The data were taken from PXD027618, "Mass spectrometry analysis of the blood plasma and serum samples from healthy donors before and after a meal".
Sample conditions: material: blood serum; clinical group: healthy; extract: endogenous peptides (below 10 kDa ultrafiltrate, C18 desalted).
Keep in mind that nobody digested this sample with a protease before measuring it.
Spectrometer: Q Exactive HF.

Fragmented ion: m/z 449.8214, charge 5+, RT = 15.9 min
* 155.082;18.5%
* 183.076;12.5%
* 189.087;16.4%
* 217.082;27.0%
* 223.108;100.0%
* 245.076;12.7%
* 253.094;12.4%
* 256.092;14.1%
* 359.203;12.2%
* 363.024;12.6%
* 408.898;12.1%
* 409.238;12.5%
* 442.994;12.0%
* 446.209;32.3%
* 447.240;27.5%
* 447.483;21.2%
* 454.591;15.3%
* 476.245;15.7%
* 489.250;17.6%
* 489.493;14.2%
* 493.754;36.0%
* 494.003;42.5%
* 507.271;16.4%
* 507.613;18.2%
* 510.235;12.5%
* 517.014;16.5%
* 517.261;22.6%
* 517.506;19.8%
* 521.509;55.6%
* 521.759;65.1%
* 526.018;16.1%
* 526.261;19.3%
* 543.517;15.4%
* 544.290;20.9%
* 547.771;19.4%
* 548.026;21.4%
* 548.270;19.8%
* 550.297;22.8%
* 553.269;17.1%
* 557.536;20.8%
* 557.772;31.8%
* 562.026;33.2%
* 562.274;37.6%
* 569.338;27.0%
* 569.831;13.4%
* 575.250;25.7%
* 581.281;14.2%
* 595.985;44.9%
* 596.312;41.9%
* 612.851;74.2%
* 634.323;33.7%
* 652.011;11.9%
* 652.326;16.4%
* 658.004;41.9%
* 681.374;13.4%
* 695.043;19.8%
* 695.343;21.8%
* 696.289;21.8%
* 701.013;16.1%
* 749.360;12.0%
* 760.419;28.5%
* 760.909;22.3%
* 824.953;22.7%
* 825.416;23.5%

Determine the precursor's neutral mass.
It is 2244.071 Da, since (m/z − 1.00728) × 5 gives that value.

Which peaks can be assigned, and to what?
359.203 is y(3) +SRP | 569.338 is y(10)++ | 612.851 is y(11)++ +S | 408.898 is y(11)+++ | 681.374 is y(12)++ +H | 454.591 is y(12)+++ | 760.419 is y(14)++ +GT | 507.271 is y(14)+++ | 824.953 is y(15)++ +E | 550.297 is y(15)+++ | 595.985 is y(16)+++ +H | 634.323 is y(17)+++ +D | 658.004 is y(18)+++ +A | 701.013 is y(19)+++ +E | 256.092 is b(3)-H2O | 446.209 is prec-H2O^5 | 562.026 is prec++++ | 409.238 is y(11)+++ iso1 | 507.613 is y(14)+++ iso1 | 562.274 is prec++++ iso1 | 569.831 is y(10)++ iso1 | 596.312 is y(16)+++ iso1 | 760.909 is y(14)++ iso1

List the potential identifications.
1. GSEADHEGTHSTKRGHAKSRP [99%]